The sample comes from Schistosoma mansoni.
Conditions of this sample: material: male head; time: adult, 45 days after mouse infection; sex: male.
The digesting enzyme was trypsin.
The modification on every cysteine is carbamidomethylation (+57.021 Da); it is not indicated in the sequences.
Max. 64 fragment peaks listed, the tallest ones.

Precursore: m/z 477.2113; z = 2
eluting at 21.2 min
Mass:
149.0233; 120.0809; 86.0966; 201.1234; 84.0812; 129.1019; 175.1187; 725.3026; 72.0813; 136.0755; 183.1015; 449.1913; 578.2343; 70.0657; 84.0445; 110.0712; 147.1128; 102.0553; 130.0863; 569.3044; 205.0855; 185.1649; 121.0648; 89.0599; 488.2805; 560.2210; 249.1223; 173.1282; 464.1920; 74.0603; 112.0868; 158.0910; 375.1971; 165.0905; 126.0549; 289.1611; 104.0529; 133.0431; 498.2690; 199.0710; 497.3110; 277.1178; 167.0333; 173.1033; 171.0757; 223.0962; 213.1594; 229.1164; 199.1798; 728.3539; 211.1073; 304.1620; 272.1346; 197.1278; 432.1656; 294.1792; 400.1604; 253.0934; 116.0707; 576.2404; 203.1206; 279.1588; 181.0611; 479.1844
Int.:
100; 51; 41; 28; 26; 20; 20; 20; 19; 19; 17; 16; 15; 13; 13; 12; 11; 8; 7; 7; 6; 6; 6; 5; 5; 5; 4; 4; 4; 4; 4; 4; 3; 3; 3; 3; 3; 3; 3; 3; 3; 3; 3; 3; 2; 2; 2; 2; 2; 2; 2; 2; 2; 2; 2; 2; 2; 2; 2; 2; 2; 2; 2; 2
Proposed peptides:
#1 EVFECNR [0.99]
Mods: only the fixed ones
Error: +0.8 ppm
Matched intensity: 36%
Cleavages seen: 5 of 6
Neutral mass: 952.408 Da
Residues whose order the peaks leave open: E1-V2
Peak assignments:
immonium V: 72.0813
immonium E-H2O: 84.0445
a1: 102.0553
immonium R-NH3: 112.0868
immonium F: 120.0809
immonium C(cam): 133.0431
y1-NH3: 158.0910
y1: 175.1187
a2: 201.1234
b2-H2O: 211.1073
b2: 229.1164
y2-NH3: 272.1346
y2: 289.1611
y3-NH3: 432.1656
y3: 449.1913
y4-H2O: 560.2210
y4: 578.2343
y5: 725.3026